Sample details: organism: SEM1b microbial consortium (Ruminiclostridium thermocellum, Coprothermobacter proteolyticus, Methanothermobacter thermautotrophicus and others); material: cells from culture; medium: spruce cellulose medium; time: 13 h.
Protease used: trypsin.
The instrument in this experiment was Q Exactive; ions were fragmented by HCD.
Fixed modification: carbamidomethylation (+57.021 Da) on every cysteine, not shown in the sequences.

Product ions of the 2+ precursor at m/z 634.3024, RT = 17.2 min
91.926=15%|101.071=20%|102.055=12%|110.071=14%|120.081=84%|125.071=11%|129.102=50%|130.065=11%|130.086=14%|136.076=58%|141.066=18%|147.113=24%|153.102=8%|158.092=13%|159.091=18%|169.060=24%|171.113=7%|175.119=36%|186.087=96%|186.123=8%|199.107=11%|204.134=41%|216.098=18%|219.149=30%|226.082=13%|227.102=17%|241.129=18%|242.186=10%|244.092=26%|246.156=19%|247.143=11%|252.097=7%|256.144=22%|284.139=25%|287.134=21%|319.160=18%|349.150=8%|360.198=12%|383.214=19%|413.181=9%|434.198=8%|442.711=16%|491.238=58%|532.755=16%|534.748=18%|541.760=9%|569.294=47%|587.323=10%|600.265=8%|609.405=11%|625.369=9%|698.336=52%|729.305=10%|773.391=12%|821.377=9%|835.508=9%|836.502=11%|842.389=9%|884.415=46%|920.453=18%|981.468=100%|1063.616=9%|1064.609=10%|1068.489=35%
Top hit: ANTPWEWHAR
Match confidence: confident, 99%
Chemical formula: C58H78N18O15
Theoretical neutral mass: 1266.5894 Da
Share of listed intensity explained: 50%
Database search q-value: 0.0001
Organism: Acetivibrio thermocellus
Peak labels: 981.47: y7; 186.09: b2; 491.24: y7^2; 698.34: y5; 569.29: y4; 884.42: y6; 175.12: y1; 284.14: PW internal; 169.06: b2-NH3; 256.14: PW-CO internal; 287.13: b3; 246.16: y2; 383.21: y3; 159.09: imm W; 216.10: NT internal; 442.71: y6^2; 532.76: y8-H2O^2; 110.07: imm H; 158.09: a2; 102.06: imm E; 199.11: TP internal; 413.18: PWE internal; 541.76: y8^2; 434.20: y6-NH3^2; 171.11: TP-CO internal
Looks chimeric with: VFNENEVPEIEQHCR (3+), giving 247.14: b2; 600.27: y4; 729.31: y5; 842.39: y6; 1068.49: y8